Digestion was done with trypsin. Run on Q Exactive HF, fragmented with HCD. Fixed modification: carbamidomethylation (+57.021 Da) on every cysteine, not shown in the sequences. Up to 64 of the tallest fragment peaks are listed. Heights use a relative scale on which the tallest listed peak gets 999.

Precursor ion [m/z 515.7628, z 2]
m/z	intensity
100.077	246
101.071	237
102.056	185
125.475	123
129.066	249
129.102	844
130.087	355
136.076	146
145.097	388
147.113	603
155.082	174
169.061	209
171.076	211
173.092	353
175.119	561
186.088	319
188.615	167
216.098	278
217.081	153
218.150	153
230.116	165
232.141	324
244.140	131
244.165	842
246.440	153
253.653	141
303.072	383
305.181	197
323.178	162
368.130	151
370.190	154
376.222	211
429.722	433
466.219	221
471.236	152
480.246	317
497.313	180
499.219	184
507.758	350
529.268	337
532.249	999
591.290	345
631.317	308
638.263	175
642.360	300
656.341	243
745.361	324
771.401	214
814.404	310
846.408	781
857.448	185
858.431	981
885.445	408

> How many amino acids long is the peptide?
10 amino acid residues.

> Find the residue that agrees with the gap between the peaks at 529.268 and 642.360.
The gap equals 113.092 and corresponds to leucine or isoleucine (L/I), which has a residue mass of 113.084.

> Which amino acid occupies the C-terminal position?
Lysine, written K.

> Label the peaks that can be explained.
147.11 [y1 +K]; 218.15 [y2 +A]; 305.18 [y3 +S]; 529.27 [y5 +SH]; 642.36 [y6 +L]; 771.40 [y7 +E]; 858.43 [y8 +S]; 429.72 [y8²⁺]; 480.25 [y9²⁺ +T]; 173.09 [b2 +AT]; 129.10 [y1-H2O]; 130.09 [y1-NH3]; 471.24 [y9-H2O²⁺]; 155.08 [b2-H2O]; 145.10 [a2]; 102.06 [imm. E]

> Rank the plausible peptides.
#1 ATSELSHSAK - very high
Probable second peptide in the scan: GQTNVGQDGR [z=2] - 175.12 [y1]; 186.09 [b2]; 232.14 [y2]; 532.25 [y5]; 631.32 [y6]; 745.36 [y7]; 846.41 [y8]